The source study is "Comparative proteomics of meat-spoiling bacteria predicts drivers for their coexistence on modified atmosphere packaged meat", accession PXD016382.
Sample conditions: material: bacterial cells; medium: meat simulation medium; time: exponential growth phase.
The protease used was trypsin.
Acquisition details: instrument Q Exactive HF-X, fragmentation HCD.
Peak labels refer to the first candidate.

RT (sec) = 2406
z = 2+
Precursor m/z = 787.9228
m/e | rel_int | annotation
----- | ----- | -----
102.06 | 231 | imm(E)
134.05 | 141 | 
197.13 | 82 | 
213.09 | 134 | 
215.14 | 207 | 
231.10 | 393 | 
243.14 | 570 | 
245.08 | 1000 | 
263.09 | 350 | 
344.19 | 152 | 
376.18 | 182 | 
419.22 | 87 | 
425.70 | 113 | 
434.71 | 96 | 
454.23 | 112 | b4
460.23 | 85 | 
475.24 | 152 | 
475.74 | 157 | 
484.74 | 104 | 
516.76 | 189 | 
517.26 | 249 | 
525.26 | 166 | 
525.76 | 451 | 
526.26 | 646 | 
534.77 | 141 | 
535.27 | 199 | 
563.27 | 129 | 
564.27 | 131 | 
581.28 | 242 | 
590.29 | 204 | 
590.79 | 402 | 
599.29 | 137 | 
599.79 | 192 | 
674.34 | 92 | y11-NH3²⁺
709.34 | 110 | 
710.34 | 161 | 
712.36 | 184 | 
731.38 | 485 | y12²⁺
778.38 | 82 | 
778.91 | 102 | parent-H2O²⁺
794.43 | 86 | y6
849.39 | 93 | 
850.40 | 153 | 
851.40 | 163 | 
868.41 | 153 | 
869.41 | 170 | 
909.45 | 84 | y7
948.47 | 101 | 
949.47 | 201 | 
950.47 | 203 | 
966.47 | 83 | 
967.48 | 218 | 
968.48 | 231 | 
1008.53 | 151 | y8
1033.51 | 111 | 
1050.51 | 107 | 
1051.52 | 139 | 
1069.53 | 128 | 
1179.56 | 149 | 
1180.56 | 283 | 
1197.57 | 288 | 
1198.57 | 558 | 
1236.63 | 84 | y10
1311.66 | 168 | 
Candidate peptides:
#1 LPQDIVDKYQAER 90%
PTMs: none; Formula: C69H111N19O23; Bond coverage: 6 of 12; Protein: Acyl-ACP thioesterase (KII88_08785, A0AB35G1A9); Protein positions: 122-134; Residues whose order the peaks leave open: P2-Q3, K8-R13
Another precursor seems to contribute: EGGHTVGAGTVTEIED (2+), giving y1 134.05, y2 263.09, y3 376.18, b6 581.28, b8 709.34, b11 966.47